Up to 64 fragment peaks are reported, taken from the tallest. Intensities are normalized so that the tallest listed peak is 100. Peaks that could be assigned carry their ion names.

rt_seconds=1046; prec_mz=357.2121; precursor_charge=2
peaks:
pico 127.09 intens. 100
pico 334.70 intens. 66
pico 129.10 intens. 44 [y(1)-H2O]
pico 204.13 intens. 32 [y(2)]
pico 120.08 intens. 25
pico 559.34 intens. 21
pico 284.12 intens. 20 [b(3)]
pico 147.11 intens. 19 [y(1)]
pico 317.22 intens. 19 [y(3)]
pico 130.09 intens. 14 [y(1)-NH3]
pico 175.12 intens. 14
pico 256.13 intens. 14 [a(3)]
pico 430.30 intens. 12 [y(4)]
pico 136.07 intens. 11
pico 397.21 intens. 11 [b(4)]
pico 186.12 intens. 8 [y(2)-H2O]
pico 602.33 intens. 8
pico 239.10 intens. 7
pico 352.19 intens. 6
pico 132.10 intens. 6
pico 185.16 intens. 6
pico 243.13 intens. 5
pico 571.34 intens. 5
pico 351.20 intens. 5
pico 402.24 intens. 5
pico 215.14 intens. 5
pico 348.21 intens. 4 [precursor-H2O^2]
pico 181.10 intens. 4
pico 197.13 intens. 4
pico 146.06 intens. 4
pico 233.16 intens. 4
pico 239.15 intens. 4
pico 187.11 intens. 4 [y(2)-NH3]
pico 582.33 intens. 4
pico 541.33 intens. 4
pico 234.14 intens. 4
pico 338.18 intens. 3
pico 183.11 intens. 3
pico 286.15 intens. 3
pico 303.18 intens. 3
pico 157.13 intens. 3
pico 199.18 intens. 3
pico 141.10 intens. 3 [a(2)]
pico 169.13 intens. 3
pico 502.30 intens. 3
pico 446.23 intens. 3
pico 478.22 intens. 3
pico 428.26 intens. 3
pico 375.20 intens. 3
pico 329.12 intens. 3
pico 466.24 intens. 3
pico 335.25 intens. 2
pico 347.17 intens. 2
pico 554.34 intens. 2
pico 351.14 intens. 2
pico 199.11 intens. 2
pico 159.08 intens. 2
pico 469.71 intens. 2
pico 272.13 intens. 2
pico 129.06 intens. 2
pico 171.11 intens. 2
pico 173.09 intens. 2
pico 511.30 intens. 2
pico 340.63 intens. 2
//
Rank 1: APDLLGK
Posterior probability: 0.95
Mods: none | Molecular formula: C32H56N8O10 | Monoisotopic mass: 712.4119 Da | Mass error: -3.2 ppm | Intensity explained: 34% | From protein: Protein linkin (lnkn-1, P30639) | Residues: 24-30 | Species: Caenorhabditis elegans | Order taken from the database: A1-D3

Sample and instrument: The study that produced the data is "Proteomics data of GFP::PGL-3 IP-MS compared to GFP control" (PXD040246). The sample was obtained from Caenorhabditis elegans. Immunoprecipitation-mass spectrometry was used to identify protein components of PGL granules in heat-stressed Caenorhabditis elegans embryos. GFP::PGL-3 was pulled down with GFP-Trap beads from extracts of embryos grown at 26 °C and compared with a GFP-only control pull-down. Embryo extracts incubated with GFP-Trap beads, washed, boiled in SDS buffer, SDS-PAGE and in-gel digestion; nanoLC (C18, 73-min gradient) on Orbitrap Exploris 480 with FAIMS Pro (CV -45/-65), DDA, label-free quantification. The digest was prepared with trypsin. These are HCD spectra acquired on Orbitrap Exploris 480.